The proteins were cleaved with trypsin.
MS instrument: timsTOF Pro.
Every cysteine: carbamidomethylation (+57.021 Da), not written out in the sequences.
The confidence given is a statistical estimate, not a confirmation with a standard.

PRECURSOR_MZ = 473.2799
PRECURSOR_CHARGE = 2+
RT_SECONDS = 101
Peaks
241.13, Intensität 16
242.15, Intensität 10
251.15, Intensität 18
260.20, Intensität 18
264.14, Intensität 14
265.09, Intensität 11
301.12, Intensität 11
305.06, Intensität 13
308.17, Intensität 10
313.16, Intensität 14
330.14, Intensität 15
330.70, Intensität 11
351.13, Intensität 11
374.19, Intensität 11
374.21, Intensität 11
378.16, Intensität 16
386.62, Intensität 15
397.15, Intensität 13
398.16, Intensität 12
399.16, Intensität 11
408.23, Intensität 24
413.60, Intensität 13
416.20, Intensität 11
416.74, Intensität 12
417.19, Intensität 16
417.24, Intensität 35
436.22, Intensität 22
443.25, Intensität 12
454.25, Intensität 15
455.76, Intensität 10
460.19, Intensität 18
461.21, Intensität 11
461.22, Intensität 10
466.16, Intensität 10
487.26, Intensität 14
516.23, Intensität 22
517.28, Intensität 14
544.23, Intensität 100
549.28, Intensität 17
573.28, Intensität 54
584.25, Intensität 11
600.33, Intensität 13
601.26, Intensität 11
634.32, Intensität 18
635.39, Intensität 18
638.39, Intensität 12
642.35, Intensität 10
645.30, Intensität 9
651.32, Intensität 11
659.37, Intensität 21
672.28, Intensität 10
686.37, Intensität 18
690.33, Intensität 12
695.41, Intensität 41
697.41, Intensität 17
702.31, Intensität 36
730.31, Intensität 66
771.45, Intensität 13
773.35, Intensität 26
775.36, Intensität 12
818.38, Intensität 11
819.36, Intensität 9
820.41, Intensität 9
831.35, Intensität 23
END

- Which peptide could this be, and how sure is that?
  LHGHQILK
Assignment confidence: probable, 95%

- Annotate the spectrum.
  y2+ +LK 260.20, y5+ +HQI 638.39, y6+ +G 695.41, y7++ +H 416.74, b2+ +LH 251.15, b3+ +G 308.17, b5+ +HQ 573.28, b6+ +I 686.37, y7-NH3++ 408.23

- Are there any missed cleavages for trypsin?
  The peptide contains none.